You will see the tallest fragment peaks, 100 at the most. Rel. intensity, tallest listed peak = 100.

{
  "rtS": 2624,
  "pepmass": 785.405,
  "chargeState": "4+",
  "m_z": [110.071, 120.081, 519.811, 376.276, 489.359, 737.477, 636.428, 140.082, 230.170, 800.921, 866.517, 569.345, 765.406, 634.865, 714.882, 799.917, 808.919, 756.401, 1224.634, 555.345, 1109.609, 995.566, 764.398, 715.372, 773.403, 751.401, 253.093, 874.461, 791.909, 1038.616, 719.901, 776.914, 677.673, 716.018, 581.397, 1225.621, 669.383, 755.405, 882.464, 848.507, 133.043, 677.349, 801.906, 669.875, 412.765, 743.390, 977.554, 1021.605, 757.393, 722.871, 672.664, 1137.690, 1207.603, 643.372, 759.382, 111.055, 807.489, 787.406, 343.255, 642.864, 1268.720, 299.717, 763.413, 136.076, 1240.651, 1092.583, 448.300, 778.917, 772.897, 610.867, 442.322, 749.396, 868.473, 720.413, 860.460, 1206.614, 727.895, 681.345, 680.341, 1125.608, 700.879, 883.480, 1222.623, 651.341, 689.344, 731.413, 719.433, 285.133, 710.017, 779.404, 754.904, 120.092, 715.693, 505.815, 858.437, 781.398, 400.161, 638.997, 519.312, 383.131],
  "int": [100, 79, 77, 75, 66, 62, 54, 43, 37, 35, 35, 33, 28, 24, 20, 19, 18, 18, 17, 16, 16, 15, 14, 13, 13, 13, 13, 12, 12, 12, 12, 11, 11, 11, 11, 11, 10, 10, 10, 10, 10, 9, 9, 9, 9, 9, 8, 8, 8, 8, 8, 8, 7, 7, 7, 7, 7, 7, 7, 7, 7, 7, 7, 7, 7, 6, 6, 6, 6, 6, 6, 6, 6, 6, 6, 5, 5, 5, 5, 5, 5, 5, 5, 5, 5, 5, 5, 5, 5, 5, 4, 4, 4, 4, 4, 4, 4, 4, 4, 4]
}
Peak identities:
110.071 → immonium H
120.081 → immonium F
519.811 → b7++
376.276 → y1+
489.359 → y2+
737.477 → y4+
636.428 → y3+
230.170 → cleaved tag
866.517 → y5+
569.345 → b8++
634.865 → b9++
1224.634 → y8+
1109.609 → y7+
995.566 → y6+
1038.616 → b7+
581.397 → b3-NH3+
848.507 → y5-H2O+
412.765 → b5++
977.554 → y6-H2O+
1137.690 → b8+
1207.603 → y8-NH3+
807.489 → b5-NH3+
343.255 → b1+
1268.720 → b9+
299.717 → b3++
763.413 → b11-H2O++
1092.583 → y7-NH3+
442.322 → b2+
1206.614 → y8-H2O+
680.341 → y9-H2O++
689.344 → y9++
638.997 → b14+++
383.131 → int(H(ox)DN)
Assignment: (tmt)-LVRPEVDVMC(pam)TAFH(ox)DNEETFLK(tmt)
P(correct): 40%
Close rivals: (tmt)-LVRPEVDVM(ox)C(pam)TAFHDNEETFLK(tmt) [35%]; another sequence or form [25%]
Measured neutral mass: 3137.591 Da

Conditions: The biological source of the sample is Homo sapiens. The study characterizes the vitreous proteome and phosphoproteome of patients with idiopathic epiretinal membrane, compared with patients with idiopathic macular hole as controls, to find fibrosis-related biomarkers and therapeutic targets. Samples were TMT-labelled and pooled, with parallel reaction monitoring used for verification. Experimental condition: material: vitreous humor. Protein cleavage by trypsin. Instrument and fragmentation method: Orbitrap Exploris 480, HCD.